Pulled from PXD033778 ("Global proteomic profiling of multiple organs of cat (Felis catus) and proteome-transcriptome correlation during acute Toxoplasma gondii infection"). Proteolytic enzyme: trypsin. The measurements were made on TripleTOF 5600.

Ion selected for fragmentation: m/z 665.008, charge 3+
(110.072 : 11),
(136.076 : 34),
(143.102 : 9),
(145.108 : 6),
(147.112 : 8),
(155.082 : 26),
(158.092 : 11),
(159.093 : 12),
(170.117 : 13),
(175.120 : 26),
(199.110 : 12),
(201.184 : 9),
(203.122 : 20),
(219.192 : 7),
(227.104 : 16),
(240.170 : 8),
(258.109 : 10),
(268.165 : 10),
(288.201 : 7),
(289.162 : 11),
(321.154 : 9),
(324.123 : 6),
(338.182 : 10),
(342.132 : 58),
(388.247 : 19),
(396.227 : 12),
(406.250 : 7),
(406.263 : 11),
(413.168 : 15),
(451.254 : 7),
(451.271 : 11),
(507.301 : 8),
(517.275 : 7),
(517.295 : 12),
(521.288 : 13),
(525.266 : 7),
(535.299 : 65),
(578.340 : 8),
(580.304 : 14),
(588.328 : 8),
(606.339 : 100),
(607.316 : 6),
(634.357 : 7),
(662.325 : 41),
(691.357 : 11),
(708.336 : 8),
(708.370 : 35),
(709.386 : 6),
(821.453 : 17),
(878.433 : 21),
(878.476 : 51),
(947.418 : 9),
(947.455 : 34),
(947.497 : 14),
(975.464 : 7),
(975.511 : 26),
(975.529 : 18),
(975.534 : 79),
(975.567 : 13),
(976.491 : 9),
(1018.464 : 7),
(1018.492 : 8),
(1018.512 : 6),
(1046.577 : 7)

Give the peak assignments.
175.120 → y1
338.182 → y2
451.271 → y3
580.304 → y4
708.370 → y5
821.453 → y6
878.476 → y7
975.529 → y8
1046.577 → y9
406.263 → b1
535.299 → b2
606.339 → b3
947.455 → b6
1018.492 → b7
158.092 → y1-NH3
321.154 → y2-NH3
517.295 → b2-H2O
588.328 → b3-H2O
507.301 → a2
578.340 → a3
155.082 → internal PG
199.110 → internal PE-CO
227.104 → internal PE
258.109 → internal QE
268.165 → internal PGI
324.123 → internal PED-H2O
342.132 → internal PED
396.227 → internal PGIQ
413.168 → internal APED
525.266 → internal PGIQE
136.076 → imm(Y)

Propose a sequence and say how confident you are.
[+304.2054]-TEAPEDAPGIQELYR
Conf.: 99%
Could also be: n/a